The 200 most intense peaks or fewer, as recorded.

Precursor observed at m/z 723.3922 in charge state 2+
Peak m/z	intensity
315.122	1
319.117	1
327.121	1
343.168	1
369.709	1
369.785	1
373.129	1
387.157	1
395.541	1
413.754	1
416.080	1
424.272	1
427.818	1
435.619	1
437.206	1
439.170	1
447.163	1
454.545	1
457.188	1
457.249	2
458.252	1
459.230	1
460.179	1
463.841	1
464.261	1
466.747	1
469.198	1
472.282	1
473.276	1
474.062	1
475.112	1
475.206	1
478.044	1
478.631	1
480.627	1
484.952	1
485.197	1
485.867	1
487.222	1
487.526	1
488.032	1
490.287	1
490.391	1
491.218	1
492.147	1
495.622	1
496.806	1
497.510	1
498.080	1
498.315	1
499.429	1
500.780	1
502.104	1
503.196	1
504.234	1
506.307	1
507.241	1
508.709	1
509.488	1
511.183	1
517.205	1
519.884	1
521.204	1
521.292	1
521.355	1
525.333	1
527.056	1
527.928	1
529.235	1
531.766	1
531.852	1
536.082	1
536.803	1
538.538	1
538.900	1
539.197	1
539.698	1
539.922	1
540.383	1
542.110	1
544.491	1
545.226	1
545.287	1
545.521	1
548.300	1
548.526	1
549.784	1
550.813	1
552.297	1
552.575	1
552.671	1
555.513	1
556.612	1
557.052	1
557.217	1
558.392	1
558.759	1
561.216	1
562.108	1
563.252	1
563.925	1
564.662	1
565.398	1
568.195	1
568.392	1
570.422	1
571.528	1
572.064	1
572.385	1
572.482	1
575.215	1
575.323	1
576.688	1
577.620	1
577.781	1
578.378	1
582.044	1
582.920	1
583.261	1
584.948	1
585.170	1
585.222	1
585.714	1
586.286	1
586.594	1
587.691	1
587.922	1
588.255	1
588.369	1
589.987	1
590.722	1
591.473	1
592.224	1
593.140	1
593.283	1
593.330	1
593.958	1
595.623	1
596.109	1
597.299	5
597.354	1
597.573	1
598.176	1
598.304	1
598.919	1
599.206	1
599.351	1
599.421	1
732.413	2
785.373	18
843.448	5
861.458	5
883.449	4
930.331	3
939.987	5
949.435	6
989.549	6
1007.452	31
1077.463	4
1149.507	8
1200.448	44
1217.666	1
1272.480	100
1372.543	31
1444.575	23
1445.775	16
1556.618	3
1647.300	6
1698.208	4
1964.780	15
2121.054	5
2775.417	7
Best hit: LDVEKEIEELTK
Confidence: 0.90
Mods: none | Molecular formula: C63H108N14O24 | Monoisotopic mass: 1444.7661 Da | Precursor error: +2.6 ppm | Explained intensity: 9% | Bonds covered: 5 of 11 | Source protein: Methionine--tRNA ligase (metG, Q181D9) | Residues: 511-522 | Protein's organism: Clostridioides difficile | Measured neutral mass: 1444.770 Da | Residues whose order the peaks leave open: L1-D2, V3-E4, I7-E8, E9-K12
Fragment annotation: 472.282 is y4-H2O, 490.287 is y4, 732.413 is y6, 843.448 is y7-H2O, 861.458 is y7, 989.549 is y8, 1217.666 is y10, 1445.775 is precursor

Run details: Sampled organism(s): Clostridioides difficile 630. Conditions of this sample: strain: 630; method: 15N metabolic labelling; ZIC-HILIC fractionation; nanoLC FT-ICR MS/MS. Digestion: trypsin.